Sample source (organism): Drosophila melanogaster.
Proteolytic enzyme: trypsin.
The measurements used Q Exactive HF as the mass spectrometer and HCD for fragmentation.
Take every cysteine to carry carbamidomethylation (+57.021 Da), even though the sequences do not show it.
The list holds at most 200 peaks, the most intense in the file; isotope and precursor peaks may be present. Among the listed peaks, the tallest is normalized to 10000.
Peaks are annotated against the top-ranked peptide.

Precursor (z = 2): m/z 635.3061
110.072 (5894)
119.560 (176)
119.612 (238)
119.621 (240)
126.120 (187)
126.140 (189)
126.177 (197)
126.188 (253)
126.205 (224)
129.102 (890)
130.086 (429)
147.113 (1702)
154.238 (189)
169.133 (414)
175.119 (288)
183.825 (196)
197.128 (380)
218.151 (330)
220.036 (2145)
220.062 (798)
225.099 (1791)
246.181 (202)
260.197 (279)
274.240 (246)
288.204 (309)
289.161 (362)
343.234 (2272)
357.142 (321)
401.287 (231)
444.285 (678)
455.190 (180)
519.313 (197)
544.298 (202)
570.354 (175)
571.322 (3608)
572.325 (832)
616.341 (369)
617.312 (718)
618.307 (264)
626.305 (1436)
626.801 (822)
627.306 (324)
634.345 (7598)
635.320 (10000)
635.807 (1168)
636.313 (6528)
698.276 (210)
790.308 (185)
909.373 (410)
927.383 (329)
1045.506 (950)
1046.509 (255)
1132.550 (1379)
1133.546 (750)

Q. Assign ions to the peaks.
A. 147.113 y1, 246.181 y2, 343.234 y3, 444.285 y4, 1132.550 y10, 225.099 b2, 698.276 b6, 927.383 b8, 129.102 y1-H2O, 130.086 y1-NH3, 909.373 b8-H2O, 455.190 b8-H2O^2+, 626.305 precursor-H2O^2+, 169.133 int. PV-CO, 197.128 int. PV, 110.072 imm(H), 626.801 precursor-H2O^2+ iso1, 627.306 precursor-H2O^2+ iso2, 1133.546 y10 iso1

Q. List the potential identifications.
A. HSESEQQTPVK
Certainty: near certain
Lower-ranked matches: none close

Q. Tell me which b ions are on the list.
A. b2, b6 and b8.